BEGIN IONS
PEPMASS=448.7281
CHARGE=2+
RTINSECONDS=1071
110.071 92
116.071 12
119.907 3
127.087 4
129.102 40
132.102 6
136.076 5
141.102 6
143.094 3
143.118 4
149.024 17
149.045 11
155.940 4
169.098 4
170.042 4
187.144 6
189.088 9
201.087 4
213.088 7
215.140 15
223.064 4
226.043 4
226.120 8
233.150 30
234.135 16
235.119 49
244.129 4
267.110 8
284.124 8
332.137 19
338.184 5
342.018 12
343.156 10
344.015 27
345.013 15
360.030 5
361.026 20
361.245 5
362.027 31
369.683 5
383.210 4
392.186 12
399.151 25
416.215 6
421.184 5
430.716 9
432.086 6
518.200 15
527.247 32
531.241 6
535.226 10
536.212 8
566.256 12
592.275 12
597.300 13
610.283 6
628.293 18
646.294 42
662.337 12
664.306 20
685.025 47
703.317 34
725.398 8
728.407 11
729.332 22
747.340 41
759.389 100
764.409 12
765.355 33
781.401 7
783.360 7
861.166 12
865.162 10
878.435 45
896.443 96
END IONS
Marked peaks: {"132.102": "y1 +L", "233.150": "y2 +T", "361.245": "y3 +K", "662.337": "y6 +DAD", "759.389": "y7 +P", "235.119": "b2 +HP", "421.184": "b4 +DA", "536.212": "b5 +D", "664.306": "b6 +K", "765.355": "b7 +T", "215.140": "y2-H2O", "332.137": "b3-H2O", "518.200": "b5-H2O", "646.294": "b6-H2O", "747.340": "b7-H2O", "896.443": "precursor", "284.124": "internal PDA", "399.151": "internal PDAD", "416.215": "internal ADKT", "527.247": "internal PDADK", "628.293": "internal PDADKT", "110.071": "imm(H)"}
Top hit: HPDADKTL 0.99
Molecular formula: C38H61N11O14
Theoretical neutral mass: 895.4399 Da
Intensity explained: 52%
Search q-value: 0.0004
Species: Homo sapiens

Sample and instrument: This sample is of Homo sapiens origin. Sample details: material: primary tumor tissue (large intestine); clinical group: colorectal adenocarcinoma; extract: HLA class I peptides (W6/32 immunoprecipitation). A protease was not used on the sample before the peptides were measured. Which instrument? Orbitrap Ascend.